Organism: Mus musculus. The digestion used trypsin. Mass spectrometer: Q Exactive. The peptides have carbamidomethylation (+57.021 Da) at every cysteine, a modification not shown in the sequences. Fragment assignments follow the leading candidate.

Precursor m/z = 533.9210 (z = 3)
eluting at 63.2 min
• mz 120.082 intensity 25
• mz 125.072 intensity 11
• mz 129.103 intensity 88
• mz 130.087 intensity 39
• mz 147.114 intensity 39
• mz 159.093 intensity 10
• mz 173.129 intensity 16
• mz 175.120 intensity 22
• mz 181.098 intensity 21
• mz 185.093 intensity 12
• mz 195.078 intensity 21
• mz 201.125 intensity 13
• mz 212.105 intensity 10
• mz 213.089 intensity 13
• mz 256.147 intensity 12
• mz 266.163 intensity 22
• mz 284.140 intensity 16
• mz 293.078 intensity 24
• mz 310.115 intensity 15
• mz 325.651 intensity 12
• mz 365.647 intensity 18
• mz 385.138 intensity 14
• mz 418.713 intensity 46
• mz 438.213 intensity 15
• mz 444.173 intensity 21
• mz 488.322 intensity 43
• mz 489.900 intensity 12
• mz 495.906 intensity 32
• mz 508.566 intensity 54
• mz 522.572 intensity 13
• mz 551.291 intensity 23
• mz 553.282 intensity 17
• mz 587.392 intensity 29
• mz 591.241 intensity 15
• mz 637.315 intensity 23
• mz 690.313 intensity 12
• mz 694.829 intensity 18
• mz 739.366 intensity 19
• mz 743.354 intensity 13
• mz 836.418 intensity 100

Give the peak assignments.
147.114 = y1 +K; 553.282 = y4 +CFV; 739.366 = y5 +W; 836.418 = y6 +P; 418.713 = y6 2+; 551.291 = y8 2+ +HK; 637.315 = y10 2+ +GD; 694.829 = y11 2+ +D; 743.354 = y12 2+ +P; 495.906 = y12 3+; 212.105 = b2 +NP; 129.103 = y1-H2O; 130.087 = y1-NH3; 195.078 = b2-NH3; 310.115 = b6-NH3 2+; 185.093 = PD-CO internal; 213.089 = PD internal; 256.147 = PW-CO internal; 266.163 = HK internal; 284.140 = PW internal; 385.138 = PDGD internal; 438.213 = GDHK internal; 444.173 = PWC internal; 591.241 = PWCF internal; 690.313 = PWCFV internal; 120.082 = Imm-F; 159.093 = Imm-W

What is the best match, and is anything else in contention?
NPDGDHKPWCFVK
Probability: 0.99